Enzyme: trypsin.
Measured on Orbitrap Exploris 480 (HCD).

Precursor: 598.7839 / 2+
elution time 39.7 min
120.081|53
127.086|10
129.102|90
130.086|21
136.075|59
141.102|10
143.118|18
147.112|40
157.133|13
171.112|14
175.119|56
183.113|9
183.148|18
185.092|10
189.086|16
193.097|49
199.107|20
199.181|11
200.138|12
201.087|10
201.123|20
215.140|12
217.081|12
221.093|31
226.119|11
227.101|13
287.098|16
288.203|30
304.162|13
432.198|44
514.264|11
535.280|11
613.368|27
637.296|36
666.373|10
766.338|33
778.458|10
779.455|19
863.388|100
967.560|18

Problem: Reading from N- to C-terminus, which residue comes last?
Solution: Arginine, written R.

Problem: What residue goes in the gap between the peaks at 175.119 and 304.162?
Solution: Gap 129.043: glutamate (E), residue mass 129.043.

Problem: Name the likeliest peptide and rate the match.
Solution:
- GYLPEGFEER (prob. 0.99)

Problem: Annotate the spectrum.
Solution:
- y1, 175.119
- y2, 304.162
- y5, 637.296
- y6, 766.338
- y7, 863.388
- y7++, 432.198
- b2, 221.093
- a2, 193.097
- internal PE-CO, 199.107
- internal PE, 227.101
- immonium F, 120.081
- immonium Y, 136.075